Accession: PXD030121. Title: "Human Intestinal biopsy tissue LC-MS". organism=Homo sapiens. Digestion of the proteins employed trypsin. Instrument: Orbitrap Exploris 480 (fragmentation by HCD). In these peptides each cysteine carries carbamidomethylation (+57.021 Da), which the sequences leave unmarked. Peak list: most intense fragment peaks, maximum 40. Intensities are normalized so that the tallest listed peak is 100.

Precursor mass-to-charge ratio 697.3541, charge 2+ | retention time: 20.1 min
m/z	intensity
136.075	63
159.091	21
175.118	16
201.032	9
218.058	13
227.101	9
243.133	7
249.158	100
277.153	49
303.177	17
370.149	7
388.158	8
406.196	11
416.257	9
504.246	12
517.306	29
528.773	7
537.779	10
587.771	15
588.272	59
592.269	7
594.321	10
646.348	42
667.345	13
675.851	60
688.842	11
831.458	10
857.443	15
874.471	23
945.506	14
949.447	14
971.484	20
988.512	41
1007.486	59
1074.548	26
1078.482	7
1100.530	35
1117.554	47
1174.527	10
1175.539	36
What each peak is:
249.158 a2
136.075 imm(Y)
277.153 b2
1117.554 y9
646.348 y5
988.512 y8
1100.530 y9-17
517.306 y4
874.471 y7
971.484 y8-17
303.177 y2
175.118 y1
857.443 y7-17
406.196 b3
688.842 prec-17^2
416.257 y3
243.133 internal LE
Interpretation: YLENGK[Carbamyl]ETLQR (0.90)
PTMs: carbamylation on K6
Elemental formula: C59H96N18O21
Calculated monoisotopic mass: 1392.6997 Da
Explained intensity: 55%
Bonds covered: 8 of 10
Residues whose order the peaks leave open: Y1-L2, G5-K6